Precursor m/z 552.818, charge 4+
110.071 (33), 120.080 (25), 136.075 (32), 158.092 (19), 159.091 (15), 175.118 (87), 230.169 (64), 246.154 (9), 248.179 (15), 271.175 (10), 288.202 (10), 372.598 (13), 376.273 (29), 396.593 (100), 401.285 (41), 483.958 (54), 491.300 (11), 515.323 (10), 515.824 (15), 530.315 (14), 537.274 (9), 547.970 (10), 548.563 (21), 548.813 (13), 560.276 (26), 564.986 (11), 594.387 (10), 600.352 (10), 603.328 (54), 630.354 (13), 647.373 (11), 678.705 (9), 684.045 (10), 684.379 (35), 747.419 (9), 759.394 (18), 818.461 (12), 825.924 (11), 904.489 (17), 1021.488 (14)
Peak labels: 120.080 immonium F; 158.092 y1-NH3; 175.118 y1; 230.169 tag ion; 271.175 y2-NH3; 288.202 y2; 396.593 b4^3; 401.285 y3; 483.958 b6^3; 548.563 precursor-NH3^4; 548.813 precursor-NH3^4 iso1; 564.986 b8^3; 594.387 b4^2; 603.328 b9^3; 630.354 y5; 759.394 y6; 904.489 b9^2; 1021.488 y8
Candidate: (+229.16)-K(+229.16)K(+229.16)QDFDENDILR, 99%
Modifications: a TMT 6/10/11-plex tag on the N-terminus, a TMT 6/10/11-plex tag on K1 and a TMT 6/10/11-plex tag on K2 | Formula: C89[13C]12H165N22[15N]3O29 | Monoisotopic mass: 2207.2519 Da | Intensity explained: 62% | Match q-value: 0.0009 | Protein's organism: Mus musculus | Precursor neutral mass: 2207.243 Da | Stretches of unproven order: K1-D4, F5-D6

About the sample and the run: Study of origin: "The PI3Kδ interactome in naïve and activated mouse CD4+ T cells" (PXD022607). Sample origin: Mus musculus. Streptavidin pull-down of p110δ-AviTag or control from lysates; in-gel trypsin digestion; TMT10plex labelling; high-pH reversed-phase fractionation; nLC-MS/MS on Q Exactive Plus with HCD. Sample conditions: material: CD4+ T cell blasts; extract: streptavidin affinity purification; mixed: p110δ-AviTag vs control pull-down, unstimulated vs TCR-stimulated. Protein cleavage by trypsin. MS/MS on Q Exactive Plus, fragmentation by HCD.